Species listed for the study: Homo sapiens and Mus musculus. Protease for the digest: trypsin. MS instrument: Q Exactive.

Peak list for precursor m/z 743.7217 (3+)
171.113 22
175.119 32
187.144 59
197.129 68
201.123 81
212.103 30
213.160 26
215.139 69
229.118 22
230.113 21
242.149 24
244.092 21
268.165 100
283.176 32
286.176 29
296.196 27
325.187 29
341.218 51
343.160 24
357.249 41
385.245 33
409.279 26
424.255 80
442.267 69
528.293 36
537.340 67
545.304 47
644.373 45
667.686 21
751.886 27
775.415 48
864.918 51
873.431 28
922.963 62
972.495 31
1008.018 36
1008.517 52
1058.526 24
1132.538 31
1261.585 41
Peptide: LTAVVQDLKENNEMVELQR
How sure: confident
Modifications: none
Theoretical neutral mass: 2228.1471 Da
Intensity explained: 68%
Backbone bonds with an ion: 11 of 18
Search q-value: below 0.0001
From protein: Protein bicaudal D homolog 1 (BICD1, Q96G01)
Order taken from the database: L1-T2, Q6-D7, L8-K9, N11-E13, E16-Q18
Peak assignments:
ion	m/z
y1	175.119
y4	545.304
y5	644.373
y6	775.415
y9	1132.538
y10	1261.585
y12++	751.886
y14++	873.431
y15++	922.963
y16++	972.495
y17++	1008.018
b2	215.139
b3	286.176
b4	385.245
y14-NH3++	864.918
b2-H2O	197.129
b3-H2O	268.165
a2	187.144
a4	357.249
AV internal	171.113
DL-CO internal	201.123
DL internal	229.118
LQ internal	242.149
QD internal	244.092
VQD internal	343.160
y17++ isotope	1008.517